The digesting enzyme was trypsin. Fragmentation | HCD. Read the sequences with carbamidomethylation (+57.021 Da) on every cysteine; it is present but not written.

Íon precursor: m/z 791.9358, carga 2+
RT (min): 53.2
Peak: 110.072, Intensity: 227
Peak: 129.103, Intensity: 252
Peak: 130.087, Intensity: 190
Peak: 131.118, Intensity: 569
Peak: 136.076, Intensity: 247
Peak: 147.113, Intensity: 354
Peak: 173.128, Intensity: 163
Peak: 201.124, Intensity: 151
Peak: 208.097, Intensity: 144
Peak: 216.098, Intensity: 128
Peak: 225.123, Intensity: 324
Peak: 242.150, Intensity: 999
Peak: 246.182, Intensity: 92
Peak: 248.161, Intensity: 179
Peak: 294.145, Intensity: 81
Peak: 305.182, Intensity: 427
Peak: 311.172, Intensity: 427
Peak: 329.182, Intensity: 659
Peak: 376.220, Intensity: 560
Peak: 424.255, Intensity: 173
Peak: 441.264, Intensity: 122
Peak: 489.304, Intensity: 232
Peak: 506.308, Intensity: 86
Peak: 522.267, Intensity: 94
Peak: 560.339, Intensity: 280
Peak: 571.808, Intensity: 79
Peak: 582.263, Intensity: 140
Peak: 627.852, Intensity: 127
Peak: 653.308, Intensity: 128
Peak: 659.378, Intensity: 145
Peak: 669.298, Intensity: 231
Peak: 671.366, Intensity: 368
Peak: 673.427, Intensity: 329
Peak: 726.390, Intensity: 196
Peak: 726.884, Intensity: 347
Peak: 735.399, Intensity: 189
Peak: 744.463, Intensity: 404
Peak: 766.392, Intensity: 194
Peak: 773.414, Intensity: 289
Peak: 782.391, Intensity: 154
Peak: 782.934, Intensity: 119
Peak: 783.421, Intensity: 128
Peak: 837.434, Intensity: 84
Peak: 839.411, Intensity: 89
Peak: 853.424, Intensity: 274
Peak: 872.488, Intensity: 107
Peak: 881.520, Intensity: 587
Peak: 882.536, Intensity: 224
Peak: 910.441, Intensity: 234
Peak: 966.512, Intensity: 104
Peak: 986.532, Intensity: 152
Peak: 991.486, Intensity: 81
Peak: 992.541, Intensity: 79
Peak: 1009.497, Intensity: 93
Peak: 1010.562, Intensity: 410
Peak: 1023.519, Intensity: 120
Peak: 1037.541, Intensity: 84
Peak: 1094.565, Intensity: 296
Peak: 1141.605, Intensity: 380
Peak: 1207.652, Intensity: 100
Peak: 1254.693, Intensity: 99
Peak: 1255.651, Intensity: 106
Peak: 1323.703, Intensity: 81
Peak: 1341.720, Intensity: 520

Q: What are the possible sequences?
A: IQSLMEHALAIAGTK
Certainty: 99%

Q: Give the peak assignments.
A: 110.072 H immonium | 129.103 y1-H2O | 130.087 y1-NH3 | 147.113 y1 | 173.128 internal SL-CO | 201.124 internal SL | 216.098 internal QS | 225.123 b2-NH3 | 242.150 b2 | 248.161 y2 | 305.182 y3 | 311.172 b3-H2O | 329.182 b3 | 376.220 y4 | 424.255 b4-H2O | 441.264 y9++ | 489.304 y5 | 560.339 y6 | 627.852 y12++ | 671.366 y13++ | 673.427 y7 | 726.390 y14-H2O++ | 726.884 y14-NH3++ | 735.399 y14++ | 744.463 y8 | 782.934 precursor-H2O++ | 783.421 precursor-NH3++ | 839.411 b7 | 881.520 y9 | 910.441 b8 | 1010.562 y10 | 1094.565 b10 | 1141.605 y11 | 1207.652 b11 | 1254.693 y12 | 1323.703 y13-H2O | 1341.720 y13

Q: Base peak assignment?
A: Assignment for m/z 242.150: b2, i.e. the first 2 residues (IQ), charge 1+.

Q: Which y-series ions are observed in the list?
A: y1, y2, y3, y4, y5, y6, y7, y8, y9, y10, y11, y12, y13 and y14.

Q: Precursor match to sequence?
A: Error +1.4 ppm vs. calculated m/z 791.9347.

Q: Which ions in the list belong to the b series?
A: b2, b3, b7, b8, b10 and b11.